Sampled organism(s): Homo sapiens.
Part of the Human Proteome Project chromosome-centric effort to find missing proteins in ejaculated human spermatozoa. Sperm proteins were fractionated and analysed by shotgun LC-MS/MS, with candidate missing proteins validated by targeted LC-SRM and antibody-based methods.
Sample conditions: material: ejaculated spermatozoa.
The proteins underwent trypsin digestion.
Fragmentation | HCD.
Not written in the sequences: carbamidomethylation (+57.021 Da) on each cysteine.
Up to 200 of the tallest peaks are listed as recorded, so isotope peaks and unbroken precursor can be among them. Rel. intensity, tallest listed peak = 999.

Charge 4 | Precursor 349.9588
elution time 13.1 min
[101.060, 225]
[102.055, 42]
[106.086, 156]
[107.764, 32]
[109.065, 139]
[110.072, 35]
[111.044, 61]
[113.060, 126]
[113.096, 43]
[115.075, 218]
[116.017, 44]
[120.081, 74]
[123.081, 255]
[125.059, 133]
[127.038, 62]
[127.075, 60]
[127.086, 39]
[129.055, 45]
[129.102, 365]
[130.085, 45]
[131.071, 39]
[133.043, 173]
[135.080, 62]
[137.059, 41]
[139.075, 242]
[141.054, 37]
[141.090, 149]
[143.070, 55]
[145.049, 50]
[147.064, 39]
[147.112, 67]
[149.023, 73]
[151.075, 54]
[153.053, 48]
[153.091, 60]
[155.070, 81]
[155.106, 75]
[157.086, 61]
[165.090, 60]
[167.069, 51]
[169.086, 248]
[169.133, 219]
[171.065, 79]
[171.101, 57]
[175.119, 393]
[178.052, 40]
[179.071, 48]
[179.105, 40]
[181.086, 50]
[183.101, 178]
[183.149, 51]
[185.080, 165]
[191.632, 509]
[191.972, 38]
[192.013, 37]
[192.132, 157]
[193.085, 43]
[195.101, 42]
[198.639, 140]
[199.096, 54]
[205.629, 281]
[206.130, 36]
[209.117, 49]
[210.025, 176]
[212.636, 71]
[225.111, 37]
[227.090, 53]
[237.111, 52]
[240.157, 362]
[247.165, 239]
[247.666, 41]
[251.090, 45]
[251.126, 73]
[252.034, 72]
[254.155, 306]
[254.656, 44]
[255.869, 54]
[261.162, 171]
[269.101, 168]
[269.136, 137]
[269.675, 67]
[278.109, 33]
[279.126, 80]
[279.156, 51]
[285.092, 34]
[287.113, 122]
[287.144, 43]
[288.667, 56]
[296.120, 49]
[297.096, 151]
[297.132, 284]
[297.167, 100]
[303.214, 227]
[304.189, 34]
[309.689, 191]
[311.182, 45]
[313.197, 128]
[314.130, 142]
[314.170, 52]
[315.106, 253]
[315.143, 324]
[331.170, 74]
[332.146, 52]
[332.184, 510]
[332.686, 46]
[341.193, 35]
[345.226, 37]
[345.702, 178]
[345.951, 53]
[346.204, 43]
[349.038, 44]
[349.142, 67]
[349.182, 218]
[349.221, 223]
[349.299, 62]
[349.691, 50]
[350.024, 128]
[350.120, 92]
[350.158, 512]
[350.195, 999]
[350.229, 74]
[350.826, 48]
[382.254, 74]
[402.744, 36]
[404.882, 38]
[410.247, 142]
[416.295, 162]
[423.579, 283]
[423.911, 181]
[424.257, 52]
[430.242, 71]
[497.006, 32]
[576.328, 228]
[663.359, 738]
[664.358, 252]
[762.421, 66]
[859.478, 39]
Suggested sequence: KVRGPPVSCIKR (strong)
PTMs: only the fixed ones; Formula: C60H109N21O15S; Calculated monoisotopic mass: 1395.8133 Da; Error: -5.1 ppm; Share of listed intensity explained: 26%; Order taken from the database: V2-P5
Ion assignments: y5 663.359 | y5^2 332.184 | y1 175.119 | y11^3 423.579 | y5+i 664.358 | y4 576.328 | y2 303.214 | b6-NH3^2 309.689 | y11^3+i 423.911 | precursor-NH3^4 345.702 | immonium C(cam) 133.043 | b5-NH3^2 261.162 | y3 416.295 | internal VRGP 410.247 | internal VRG 313.197 | y7^2 430.242 | b4-NH3^2 212.636 | b5^2 269.675 | y6 762.421 | y4^2 288.667 | precursor-NH3^4+i 345.951 | y5^2+i 332.686 | internal RGP 311.182 | precursor-NH3^4+2i 346.204 | y7 859.478 | b8-NH3^2 402.744